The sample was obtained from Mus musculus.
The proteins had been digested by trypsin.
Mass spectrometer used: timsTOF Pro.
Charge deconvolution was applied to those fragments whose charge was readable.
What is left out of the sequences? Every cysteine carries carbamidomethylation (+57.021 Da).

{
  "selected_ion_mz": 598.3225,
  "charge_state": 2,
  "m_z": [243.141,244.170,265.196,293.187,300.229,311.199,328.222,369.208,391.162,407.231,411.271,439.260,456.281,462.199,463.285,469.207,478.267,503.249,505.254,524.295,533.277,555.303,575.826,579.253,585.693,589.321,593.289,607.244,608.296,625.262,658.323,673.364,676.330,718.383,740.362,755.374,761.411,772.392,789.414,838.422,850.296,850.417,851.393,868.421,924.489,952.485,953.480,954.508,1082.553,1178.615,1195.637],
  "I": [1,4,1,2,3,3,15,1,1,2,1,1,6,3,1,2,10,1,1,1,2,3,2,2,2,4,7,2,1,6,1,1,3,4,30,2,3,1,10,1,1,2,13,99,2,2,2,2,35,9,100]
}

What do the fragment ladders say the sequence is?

The precursor, m/z 598.3225 with charge state 2+, has neutral mass 1194.630 Da.

y fragments, read from the C-terminus, starting with one water and one proton (19.018):
y2 244.170: +225.152 = perhaps K + P (order unknown)
y3 407.231: +163.061 = Y
y4 478.267: +71.036 = A
y5 593.289: +115.022 = D
y6 740.362: +147.073 = F
y7 868.421: +128.059 = Q
y ion 1082.553: +214.132 = perhaps L/I + T (order unknown)
Beyond the last y ion, up to the whole peptide (MH+): 113.08 = L/I

Stepping through the b ions from the N-terminus, beginning from a proton (1.007):
b ion 328.222: +327.215 = a gap that this step does not resolve
b ion 456.281: +128.059 = Q
b ion 718.383: +262.102 = perhaps D + F (order unknown)
b ion 789.414: +71.031 = A
b ion 952.485: +163.071 = Y
Spacing between the final b ion and MH+ minus water: 225.14 = perhaps K + P (order unknown)

Together the steps give L{214.132}QFDAY{225.152}, with each open stretch written as its mass. I and L are not distinguished.

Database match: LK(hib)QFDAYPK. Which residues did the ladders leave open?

- K(hib): calculated 214.132, observed 214.132
- PK: calculated 225.148, observed 225.152
Peptide mass: 1194.628 Da (calculated).

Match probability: 90%
Assignments:
1195.637 parent
868.421 y7
1082.553 y8
740.362 y6
328.222 b2
851.393 y7-NH3
789.414 b6
478.267 y4
593.289 y5
456.281 b3
589.321 parent-H2O 2+
718.383 b5
244.170 y2
300.229 a2
462.199 internal QFDA
311.199 b2-NH3
850.417 y7-H2O
924.489 a7
952.485 b7
407.231 y3
391.162 internal QFD
772.392 b6-NH3
439.260 b3-NH3